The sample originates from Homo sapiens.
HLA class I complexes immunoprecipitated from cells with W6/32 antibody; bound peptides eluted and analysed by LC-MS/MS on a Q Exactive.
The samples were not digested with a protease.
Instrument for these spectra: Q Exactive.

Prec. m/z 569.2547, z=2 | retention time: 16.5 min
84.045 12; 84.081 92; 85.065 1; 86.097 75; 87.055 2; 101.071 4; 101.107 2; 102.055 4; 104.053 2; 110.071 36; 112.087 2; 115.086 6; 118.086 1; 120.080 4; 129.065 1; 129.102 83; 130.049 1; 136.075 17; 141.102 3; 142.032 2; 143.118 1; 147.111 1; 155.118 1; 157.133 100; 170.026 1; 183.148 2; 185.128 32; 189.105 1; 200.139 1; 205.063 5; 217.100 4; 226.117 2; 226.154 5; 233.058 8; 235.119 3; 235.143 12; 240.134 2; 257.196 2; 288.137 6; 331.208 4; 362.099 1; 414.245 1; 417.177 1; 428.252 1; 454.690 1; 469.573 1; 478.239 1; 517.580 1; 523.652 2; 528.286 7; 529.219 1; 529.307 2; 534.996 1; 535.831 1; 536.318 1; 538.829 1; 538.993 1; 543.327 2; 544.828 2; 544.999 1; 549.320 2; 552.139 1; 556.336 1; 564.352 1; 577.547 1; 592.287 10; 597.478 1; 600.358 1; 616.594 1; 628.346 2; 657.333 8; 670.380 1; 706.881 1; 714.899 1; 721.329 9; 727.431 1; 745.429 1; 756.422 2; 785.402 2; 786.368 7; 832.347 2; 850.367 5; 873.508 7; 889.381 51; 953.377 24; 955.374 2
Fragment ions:
118.09  y1
331.21  y3
478.24  y4
592.29  y5
721.33  y6
850.37  y7
953.38  y8
185.13  b2
288.14  b3
417.18  b4
414.25  y4-64
528.29  y5-64
657.33  y6-64
786.37  y7-64
889.38  y8-64
157.13  a2
362.10  internal-CEE
84.05  imm. E-18
86.10  imm. L/I
87.06  imm. N
102.06  imm. E
104.05  imm. M
112.09  imm. R-17
Candidates, best first:
  ALCEENM(ox)RGV (prob. 99%)
Elemental formula: C44H76N14O17S2 | Precursor error: -0.5 ppm | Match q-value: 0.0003 | Measured neutral mass: 1136.495 Da | Order taken from the database: A1-L2, R8-G9